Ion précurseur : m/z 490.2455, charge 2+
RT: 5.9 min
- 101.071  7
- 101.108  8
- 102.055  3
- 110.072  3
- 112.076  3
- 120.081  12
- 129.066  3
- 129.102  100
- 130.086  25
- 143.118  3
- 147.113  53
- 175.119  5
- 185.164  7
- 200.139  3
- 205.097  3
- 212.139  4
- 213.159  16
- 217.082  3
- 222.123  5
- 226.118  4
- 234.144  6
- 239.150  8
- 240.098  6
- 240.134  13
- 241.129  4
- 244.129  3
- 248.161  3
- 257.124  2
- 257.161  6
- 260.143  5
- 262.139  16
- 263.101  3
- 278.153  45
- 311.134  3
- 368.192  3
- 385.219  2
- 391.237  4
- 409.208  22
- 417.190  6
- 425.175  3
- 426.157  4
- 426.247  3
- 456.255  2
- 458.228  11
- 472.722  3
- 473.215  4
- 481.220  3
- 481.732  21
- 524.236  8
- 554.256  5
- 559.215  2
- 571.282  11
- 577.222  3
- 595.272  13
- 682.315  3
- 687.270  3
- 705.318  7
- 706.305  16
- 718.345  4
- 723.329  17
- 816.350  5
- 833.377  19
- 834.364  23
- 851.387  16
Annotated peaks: {"147.113": "y1", "262.139": "y2", "409.208": "y3", "524.236": "y4", "595.272": "y5", "723.329": "y6", "851.387": "y7", "257.161": "b2", "385.219": "b3", "456.255": "b4", "571.282": "b5", "718.345": "b6", "833.377": "b7", "417.190": "b7++", "129.102": "y1-H2O", "130.086": "y1-NH3", "244.129": "y2-H2O", "705.318": "y6-H2O", "706.305": "y6-NH3", "834.364": "y7-NH3", "239.150": "b2-H2O", "240.134": "b2-NH3", "368.192": "b3-NH3", "554.256": "b5-NH3", "816.350": "b7-NH3", "101.108": "a1", "481.732": "precursor-NH3++", "257.124": "internal QQ", "263.101": "internal DF", "101.071": "imm. Q", "120.081": "imm. F"}
Top hit: KQQADFDK 0.99
Modified residues: none | Chemical formula: C42H66N12O15 | Calculated monoisotopic mass: 978.4771 Da | Precursor error: -0.6 ppm | Bond coverage: 7 of 7 | Residues the ladder does not order: none

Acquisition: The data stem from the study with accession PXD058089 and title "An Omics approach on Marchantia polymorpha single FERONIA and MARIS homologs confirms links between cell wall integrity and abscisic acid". Sample species: Marchantia polymorpha. The sample: run type: fraction series; material: thallus with rhizoids; pooled conditions: Tak-1, Tak-2, Mpfer-1, Mpmri-1; extract: strong cation exchange fractionation; fraction: SCX fraction 7. Digested with trypsin. Data were collected with HCD fragmentation on Q Exactive Plus.